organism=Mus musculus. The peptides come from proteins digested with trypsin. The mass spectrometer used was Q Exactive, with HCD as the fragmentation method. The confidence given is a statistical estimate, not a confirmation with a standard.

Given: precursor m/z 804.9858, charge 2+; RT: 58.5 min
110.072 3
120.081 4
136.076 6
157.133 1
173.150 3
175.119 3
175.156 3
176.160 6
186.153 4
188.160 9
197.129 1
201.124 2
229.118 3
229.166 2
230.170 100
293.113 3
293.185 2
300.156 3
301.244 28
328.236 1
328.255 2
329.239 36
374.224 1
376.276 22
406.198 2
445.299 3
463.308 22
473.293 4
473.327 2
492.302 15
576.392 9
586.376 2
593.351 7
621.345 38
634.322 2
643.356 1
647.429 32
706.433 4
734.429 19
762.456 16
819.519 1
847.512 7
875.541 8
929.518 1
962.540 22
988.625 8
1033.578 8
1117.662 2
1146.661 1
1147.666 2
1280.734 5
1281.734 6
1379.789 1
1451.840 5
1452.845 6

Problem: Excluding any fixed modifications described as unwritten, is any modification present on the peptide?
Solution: Yes, it is modified: a TMT 6/10/11-plex tag on the N-terminus and a TMT 6/10/11-plex tag on K10.

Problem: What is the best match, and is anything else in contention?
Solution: (+229.16)-VYELIDALSK(+229.16)
Probability correct: 99%

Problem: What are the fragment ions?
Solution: imm(Y) (136.08), internal-LS (201.12), internal-ID (229.12), whole tag (230.17), internal-YE (293.11), internal-IDA (300.16), a1 (301.24), b1 (329.24), y1 (376.28), internal-YEL (406.20), y2-H2O (445.30), y2 (463.31), b2 (492.30), y3 (576.39), a3 (593.35), b3 (621.35), y4 (647.43), a4 (706.43), b4 (734.43), y5 (762.46), a5 (819.52), b5 (847.51), y6 (875.54), b6 (962.54), y7 (988.63), b7 (1033.58), y8 (1117.66), b8 (1146.66), y9 (1280.73), y9 iso1 (1281.73)

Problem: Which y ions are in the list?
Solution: y1, y2, y3, y4, y5, y6, y7, y8 and y9.